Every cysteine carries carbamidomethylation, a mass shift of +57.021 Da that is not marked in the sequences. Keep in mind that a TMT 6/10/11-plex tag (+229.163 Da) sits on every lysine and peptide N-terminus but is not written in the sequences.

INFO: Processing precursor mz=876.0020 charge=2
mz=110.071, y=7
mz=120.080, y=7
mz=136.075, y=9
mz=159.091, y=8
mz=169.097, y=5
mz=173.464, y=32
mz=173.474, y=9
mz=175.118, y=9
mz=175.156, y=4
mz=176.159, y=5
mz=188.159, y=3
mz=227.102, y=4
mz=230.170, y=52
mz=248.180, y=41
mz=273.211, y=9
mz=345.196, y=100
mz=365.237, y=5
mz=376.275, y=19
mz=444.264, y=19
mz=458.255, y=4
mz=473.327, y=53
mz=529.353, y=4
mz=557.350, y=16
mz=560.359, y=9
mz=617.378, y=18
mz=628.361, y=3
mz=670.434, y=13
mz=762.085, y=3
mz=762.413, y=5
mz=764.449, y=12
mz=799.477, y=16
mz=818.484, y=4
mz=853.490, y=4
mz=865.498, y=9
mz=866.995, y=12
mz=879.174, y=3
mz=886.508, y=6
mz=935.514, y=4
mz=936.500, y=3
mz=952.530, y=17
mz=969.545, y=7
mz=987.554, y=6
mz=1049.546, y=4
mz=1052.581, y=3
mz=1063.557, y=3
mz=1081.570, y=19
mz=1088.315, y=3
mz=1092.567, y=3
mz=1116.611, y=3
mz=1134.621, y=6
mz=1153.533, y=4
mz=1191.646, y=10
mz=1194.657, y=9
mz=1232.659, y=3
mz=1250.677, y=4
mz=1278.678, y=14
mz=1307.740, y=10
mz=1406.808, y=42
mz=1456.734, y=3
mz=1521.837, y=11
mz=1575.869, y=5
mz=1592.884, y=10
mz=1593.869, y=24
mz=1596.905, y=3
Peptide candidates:
#1 N[Deamidated]VLIESTFGSPK [99%]
Modified residues: deamidation on N1; Elemental formula: C74[13C]8H133N15[15N]2O24; Calculated mass: 1749.9918 Da; Precursor error: -1.4 ppm; Bonds covered: 11 of 11; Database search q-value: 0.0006; Protein match: Mitochondrial heat shock protein 60-like protein (CTHT_0006080, G0RYB3); Protein positions: 63-74; Taxon: Chaetomium thermophilum; Observed mass: 1749.989 Da
Explained peaks: 120.080 = Imm-F | 230.170 = intact tag | 345.196 = b(1) | 376.275 = y(1) | 444.264 = b(2) | 473.327 = y(2) | 529.353 = a(3) | 557.350 = b(3) | 560.359 = y(3) | 617.378 = y(4) | 670.434 = b(4) | 764.449 = y(5) | 799.477 = b(5) | 865.498 = y(6) | 866.995 = p-H2O++ | 886.508 = b(6) | 952.530 = y(7) | 969.545 = b(7)-H2O | 987.554 = b(7) | 1063.557 = y(8)-H2O | 1081.570 = y(8) | 1116.611 = b(8)-H2O | 1134.621 = b(8) | 1191.646 = b(9) | 1194.657 = y(9) | 1250.677 = a(10) | 1278.678 = b(10) | 1307.740 = y(10) | 1406.808 = y(11)

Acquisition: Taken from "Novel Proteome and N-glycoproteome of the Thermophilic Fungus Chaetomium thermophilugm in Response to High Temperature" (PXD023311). This one is from Thermochaetoides thermophila. Digestion protease: trypsin. Instrument: Q Exactive Plus, HCD.